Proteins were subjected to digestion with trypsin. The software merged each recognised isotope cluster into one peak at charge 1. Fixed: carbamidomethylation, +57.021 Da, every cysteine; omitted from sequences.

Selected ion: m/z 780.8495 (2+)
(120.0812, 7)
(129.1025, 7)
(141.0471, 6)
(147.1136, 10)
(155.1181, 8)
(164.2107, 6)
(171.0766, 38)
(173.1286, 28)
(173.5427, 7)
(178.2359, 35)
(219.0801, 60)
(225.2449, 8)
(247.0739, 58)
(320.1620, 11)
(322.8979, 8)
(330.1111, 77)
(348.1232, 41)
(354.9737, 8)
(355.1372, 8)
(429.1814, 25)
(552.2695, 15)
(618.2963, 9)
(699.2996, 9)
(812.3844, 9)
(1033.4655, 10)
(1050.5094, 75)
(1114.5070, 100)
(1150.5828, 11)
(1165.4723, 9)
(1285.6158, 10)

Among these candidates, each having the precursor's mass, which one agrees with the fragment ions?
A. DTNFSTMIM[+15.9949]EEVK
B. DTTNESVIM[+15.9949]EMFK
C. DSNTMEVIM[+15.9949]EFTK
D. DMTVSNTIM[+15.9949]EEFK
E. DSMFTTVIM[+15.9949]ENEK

Option D, DMTVSNTIM[+15.9949]EEFK. b and y ions matched to peaks: 1 for A, 1 for B, 1 for C, 7 for D and 1 for E.

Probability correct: 99%
Annotation:
y9+: 1114.5070
b3-H2O+: 330.1111
y9-CH4SO+: 1050.5094
a2+: 219.0801
b2+: 247.0739
b3+: 348.1232
b4-H2O+: 429.1814
y4+: 552.2695
y1+: 147.1136
y6+: 812.3844
y5+: 699.2996
imm. F: 120.0812
y1-H2O+: 129.1025